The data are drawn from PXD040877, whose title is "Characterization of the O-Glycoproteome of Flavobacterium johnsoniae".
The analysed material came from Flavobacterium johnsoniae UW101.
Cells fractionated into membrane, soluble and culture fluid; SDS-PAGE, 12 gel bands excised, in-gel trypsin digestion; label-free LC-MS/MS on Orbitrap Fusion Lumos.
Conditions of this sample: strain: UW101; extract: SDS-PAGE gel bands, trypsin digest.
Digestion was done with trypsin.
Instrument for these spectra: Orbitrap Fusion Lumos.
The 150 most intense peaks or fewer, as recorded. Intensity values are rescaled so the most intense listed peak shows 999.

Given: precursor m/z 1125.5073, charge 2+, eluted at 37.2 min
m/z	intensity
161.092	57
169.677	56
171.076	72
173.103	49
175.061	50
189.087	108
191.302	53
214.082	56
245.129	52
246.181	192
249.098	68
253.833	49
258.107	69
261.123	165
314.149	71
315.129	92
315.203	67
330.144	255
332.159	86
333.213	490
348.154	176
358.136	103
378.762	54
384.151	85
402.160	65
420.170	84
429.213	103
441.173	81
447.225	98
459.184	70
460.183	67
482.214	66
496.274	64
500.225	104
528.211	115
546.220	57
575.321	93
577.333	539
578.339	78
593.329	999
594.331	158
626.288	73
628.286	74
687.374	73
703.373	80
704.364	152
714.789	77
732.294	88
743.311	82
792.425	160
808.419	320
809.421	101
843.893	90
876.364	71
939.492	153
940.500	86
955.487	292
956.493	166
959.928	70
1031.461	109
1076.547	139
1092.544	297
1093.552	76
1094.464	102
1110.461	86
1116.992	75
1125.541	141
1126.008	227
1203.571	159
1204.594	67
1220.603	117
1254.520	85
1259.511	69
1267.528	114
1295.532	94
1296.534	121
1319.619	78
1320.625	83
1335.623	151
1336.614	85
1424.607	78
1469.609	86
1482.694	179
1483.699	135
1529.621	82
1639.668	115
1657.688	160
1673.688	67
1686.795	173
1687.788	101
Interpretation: TSSGSGSGFFDQHFSQP[Oxidation]FSVK
Est. probability: 60%
Observed mass: 2249.000 Da
Matched peaks: 246.181 (y_2), 333.213 (y_3), 593.329 (y_5), 808.419 (y_7), 955.487 (y_8), 1092.544 (y_9), 1220.603 (y_10), 1335.623 (y_11), 1482.694 (y_12), 1686.795 (y_14), 843.893 (y_14^2), 1031.461 (y_19^2), 189.087 (b_2), 420.170 (b_5), 1295.532 (b_13), 1529.621 (b_15), 1657.688 (b_16), 315.203 (y_3-H2O), 575.321 (y_5-H2O), 703.373 (y_6-H2O), 704.364 (y_6-NH3), 1203.571 (y_10-NH3), 171.076 (b_2-H2O), 258.107 (b_3-H2O), 315.129 (b_4-H2O), 402.160 (b_5-H2O), 459.184 (b_6-H2O), 546.220 (b_7-H2O), 1639.668 (b_16-H2O), 161.092 (a_2), 1267.528 (a_13), 1116.992 (parent-NH3^2), 261.123 (internal-P[Oxidation]F), 330.144 (internal-P[Oxidation]FS-H2O), 348.154 (internal-P[Oxidation]FS), 447.225 (internal-P[Oxidation]FSV), 500.225 (internal-QHFS), 594.331 (y_5+i), 809.421 (y_7+i), 956.493 (y_8+i), 1093.552 (y_9+i), 1296.534 (b_13+i), 1483.699 (y_12+i), 1687.788 (y_14+i)